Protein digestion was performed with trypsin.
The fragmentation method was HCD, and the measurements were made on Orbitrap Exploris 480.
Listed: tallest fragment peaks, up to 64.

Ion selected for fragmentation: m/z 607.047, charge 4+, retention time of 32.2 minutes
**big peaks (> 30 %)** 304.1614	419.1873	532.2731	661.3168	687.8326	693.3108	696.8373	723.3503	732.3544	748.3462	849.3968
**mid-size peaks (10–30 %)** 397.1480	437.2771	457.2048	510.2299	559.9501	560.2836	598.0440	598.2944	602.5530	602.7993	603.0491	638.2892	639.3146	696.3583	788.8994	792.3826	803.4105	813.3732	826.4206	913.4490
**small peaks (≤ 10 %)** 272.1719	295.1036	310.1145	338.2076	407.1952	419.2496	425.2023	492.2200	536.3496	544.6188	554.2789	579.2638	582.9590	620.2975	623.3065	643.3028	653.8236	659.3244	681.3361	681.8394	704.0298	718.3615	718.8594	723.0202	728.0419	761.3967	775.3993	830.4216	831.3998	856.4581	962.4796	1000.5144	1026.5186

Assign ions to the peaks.
y2 304.16, y3 419.19, y4 532.27, y5 661.32, y6 748.35, y7 849.40, y7++ 425.20, y8 962.48, y11++ 653.82, b3 310.11, b4 397.15, b5 510.23, b6 638.29, b10++ 560.28, b12++ 696.84, b13++ 732.35, b14++ 788.90, b15+++ 559.95, y5-H2O 643.30, b5-H2O 492.22, b8-H2O 830.42, b8-NH3 831.40, b12-H2O++ 687.83, b13-H2O++ 723.35, precursor-H2O++++ 602.55, precursor-NH3++++ 602.80, precursor-NH3++++ isotope 603.05

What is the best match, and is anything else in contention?
N[Deamidated]GHSLQPIRDWSALTSELDER [good, 95%]